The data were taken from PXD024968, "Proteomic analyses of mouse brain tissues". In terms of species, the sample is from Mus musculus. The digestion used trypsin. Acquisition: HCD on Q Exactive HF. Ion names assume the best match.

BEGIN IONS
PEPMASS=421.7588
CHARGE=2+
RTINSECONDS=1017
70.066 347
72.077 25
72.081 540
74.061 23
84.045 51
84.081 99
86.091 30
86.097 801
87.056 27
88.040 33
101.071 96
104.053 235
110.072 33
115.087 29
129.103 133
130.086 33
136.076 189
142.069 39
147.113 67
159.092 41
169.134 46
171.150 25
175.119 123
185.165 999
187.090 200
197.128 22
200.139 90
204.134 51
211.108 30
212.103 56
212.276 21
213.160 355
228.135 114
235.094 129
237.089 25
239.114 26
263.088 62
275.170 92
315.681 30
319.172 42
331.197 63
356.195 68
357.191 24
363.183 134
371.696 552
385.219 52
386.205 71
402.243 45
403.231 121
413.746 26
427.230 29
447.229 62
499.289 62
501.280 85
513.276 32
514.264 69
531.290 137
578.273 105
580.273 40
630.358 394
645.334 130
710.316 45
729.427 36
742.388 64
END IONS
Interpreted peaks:
mz,ion
147.113,y1 +K
204.134,y2 +G
275.170,y3 +A
403.231,y4 +Q
531.290,y5 +Q
630.358,y6 +V
315.681,y6^2+
729.427,y7 +V
213.160,b2 +LV
129.103,y1-18
130.086,y1-17
385.219,y4-18
386.205,y4-17
514.264,y5-17
185.165,a2
200.139,int(VQ-28)
228.135,int(VQ)
356.195,int(VQQ)
427.230,int(VQQA)
72.081,imm. V
84.045,imm. Q-17
84.081,imm. K-17
86.097,imm. L/I
101.071,imm. Q
Proposed peptide: LVVQQAGK, 0.99
Mods: none
Molecular formula: C37H67N11O11
Intensity explained: 58%
Source protein: Obscurin (Obscn, A2AAJ9)
Precursor neutral mass: 841.503 Da
Stretches of unproven order: none